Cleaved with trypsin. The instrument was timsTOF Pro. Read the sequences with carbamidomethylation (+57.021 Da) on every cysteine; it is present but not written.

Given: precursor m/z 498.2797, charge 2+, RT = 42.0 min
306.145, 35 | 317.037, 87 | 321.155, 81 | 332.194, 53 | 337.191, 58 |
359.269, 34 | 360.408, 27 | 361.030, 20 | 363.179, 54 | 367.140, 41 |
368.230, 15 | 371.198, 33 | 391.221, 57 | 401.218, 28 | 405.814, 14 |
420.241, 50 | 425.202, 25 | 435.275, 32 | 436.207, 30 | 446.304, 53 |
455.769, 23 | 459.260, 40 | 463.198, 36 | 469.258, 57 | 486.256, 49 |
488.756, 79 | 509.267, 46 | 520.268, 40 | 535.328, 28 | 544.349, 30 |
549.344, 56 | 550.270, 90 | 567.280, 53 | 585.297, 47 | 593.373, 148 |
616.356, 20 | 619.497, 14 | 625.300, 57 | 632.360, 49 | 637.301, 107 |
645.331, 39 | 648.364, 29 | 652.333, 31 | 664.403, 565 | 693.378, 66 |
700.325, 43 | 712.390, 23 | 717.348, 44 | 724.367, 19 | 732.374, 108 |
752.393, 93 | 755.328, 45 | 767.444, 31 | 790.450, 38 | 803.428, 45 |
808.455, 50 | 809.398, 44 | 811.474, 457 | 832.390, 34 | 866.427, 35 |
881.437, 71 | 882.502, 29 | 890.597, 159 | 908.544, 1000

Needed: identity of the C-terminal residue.
That is lysine (K).

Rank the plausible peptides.
1) SPFAFSIVK (confidence 0.99)

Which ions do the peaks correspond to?
y8 (908.544), y6 (664.403), y7 (811.474), y5 (593.373), b7-H2O (732.374), b6 (637.301), b5 (550.270), y4 (446.304), internal AFS (306.145), y3 (359.269)

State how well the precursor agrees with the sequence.
Error -3.9 ppm vs. calculated m/z 498.2817.

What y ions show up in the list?
y3, y4, y5, y6, y7 and y8.

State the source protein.
Uncharacterized protein (Fjoh_3940, A5FCX4), residues 156 to 164.

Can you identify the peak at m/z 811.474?
The peak at m/z 811.474 is y7: the last 7 residues (FAFSIVK), charge 1+.